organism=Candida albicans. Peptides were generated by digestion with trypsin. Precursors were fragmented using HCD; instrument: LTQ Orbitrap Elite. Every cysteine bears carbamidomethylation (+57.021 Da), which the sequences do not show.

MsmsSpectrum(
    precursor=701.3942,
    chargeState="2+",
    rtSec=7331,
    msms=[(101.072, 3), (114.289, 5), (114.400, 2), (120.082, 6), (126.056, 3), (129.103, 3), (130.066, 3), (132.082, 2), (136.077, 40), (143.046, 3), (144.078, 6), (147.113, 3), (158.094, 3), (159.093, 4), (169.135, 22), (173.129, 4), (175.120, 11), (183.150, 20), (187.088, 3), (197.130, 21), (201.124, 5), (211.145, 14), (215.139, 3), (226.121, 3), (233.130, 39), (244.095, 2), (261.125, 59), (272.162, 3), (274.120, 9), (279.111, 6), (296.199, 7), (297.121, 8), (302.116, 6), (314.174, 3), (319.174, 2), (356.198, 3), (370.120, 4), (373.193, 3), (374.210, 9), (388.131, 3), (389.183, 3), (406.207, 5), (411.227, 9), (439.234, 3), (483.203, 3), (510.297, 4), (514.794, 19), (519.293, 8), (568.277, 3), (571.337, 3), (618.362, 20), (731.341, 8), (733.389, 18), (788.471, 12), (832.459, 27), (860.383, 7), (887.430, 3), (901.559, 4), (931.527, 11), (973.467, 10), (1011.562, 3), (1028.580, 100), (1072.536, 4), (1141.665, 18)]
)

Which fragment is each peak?
175.120	y1 +R
319.174	y3 +GS
406.207	y4 +S
519.293	y5 +L
618.362	y6 +V
733.389	y7 +D
832.459	y8 +V
931.527	y9 +V
1028.580	y10 +P
514.794	y10^2+
1141.665	y11 +L
571.337	y11^2+
261.125	b2 +YP
374.210	b3 +L
158.094	y1-NH3
389.183	y4-NH3
1011.562	y10-NH3
356.198	b3-H2O
233.130	a2
169.135	internal PV-CO
173.129	internal LS-CO
183.150	internal PL-CO
197.130	internal PV
201.124	internal LS
211.145	internal PL
296.199	internal PVV
314.174	internal VVD
411.227	internal PVVD
510.297	internal PVVDV
136.077	imm. Y

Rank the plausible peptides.
YPLPVVDVLSGSR (99%)
Likely co-fragmented peptide: DWASQGNGPLVLEYETYR, charge 3, m/z 700.01; its peaks: b2 302.116, y3 439.234, y4 568.277, y5 731.341, y6 860.383, y7 973.467, y8 1072.536